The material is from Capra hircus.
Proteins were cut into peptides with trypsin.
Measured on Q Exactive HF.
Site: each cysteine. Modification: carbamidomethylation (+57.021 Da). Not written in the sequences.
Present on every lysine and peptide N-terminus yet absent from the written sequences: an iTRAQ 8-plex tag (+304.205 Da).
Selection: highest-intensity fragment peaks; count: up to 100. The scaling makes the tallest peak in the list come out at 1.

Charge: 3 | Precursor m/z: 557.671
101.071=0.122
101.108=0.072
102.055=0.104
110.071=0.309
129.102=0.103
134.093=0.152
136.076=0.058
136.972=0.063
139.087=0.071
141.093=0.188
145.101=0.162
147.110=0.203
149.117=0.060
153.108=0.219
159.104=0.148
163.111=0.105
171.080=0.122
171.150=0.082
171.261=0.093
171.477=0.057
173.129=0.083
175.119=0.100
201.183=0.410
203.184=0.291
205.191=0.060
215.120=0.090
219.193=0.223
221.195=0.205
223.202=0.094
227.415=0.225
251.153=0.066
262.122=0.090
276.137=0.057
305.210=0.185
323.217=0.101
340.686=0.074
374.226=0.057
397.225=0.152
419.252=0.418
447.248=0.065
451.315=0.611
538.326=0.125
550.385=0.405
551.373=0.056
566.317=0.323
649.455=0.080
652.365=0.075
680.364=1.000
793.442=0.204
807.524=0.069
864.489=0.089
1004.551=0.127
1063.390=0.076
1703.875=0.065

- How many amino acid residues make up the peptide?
  A total of 10 residues.

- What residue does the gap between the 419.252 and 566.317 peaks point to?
  Delta = 147.065; match: phenylalanine (F) (residue mass 147.068).

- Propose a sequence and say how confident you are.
  1. NFNIAGTVVK | confident, 99%

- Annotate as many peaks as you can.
  451.315 -> y1 | 550.385 -> y2 | 649.455 -> y3 | 807.524 -> y5 | 419.252 -> b1 | 566.317 -> b2 | 680.364 -> b3 | 793.442 -> b4 | 864.489 -> b5 | 1004.551 -> b7-H2O | 538.326 -> a2 | 652.365 -> a3 | 305.210 -> whole tag

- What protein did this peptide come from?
  ADAMTS/ADAMTS-like Spacer 1 domain-containing protein (A0A8C2NLB8), residues 586 to 595 (not unique: other genes encoding it, 5).

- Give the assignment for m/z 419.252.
  m/z 419.252: b1, the first residue (N), charge 1+.

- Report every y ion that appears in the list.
  y1, y2, y3 and y5.

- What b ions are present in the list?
  b1, b2, b3, b4 and b5.